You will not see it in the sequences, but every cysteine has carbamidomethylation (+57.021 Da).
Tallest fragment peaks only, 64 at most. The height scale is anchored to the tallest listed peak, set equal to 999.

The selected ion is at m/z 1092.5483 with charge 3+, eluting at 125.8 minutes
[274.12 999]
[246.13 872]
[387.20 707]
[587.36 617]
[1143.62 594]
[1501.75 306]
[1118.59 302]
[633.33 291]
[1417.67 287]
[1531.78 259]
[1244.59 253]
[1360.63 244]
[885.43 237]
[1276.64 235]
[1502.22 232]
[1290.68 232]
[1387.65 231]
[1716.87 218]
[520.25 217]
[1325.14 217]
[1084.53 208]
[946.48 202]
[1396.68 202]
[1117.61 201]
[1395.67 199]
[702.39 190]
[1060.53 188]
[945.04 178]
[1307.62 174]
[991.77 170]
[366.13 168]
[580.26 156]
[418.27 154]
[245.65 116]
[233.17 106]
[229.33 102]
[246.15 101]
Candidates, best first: {"CILVAASSQEEKDKWIEDLNEAIISSGNR": "probable, 90%"}
Elemental formula: C139H227N39O50S
Precursor mass error: +2.8 ppm
Matched intensity: 43%
Bond coverage: 9 of 28
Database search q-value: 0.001
Peak labels:
[274.12 999] "b2"
[246.13 872] "a2"
[387.20 707] "b3"
[587.36 617] "?"
[1143.62 594] "?"
[1501.75 306] "y27 2+"
[1118.59 302] "?"
[633.33 291] "y6"
[1417.67 287] "y13"
[1531.78 259] "?"
[1244.59 253] "?"
[1360.63 244] "?"
[885.43 237] "?"
[1276.64 235] "?"
[1502.22 232] "?"
[1290.68 232] "?"
[1387.65 231] "?"
[1716.87 218] "y15"
[520.25 217] "y5"
[1325.14 217] "?"
[1084.53 208] "?"
[946.48 202] "y9"
[1396.68 202] "?"
[1117.61 201] "?"
[1395.67 199] "y25 2+"
[702.39 190] "?"
[1060.53 188] "y10"
[945.04 178] "?"
[1307.62 174] "?"
[991.77 170] "?"
[366.13 168] "?"
[580.26 156] "?"
[418.27 154] "?"
[245.65 116] "?"
[233.17 106] "?"
[229.33 102] "?"
[246.15 101] "?"

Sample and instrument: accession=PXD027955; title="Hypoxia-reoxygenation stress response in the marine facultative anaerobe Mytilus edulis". The sample material stems from Mytilus edulis. Proteins were subjected to digestion with trypsin. What were the spectra measured on? Q Exactive.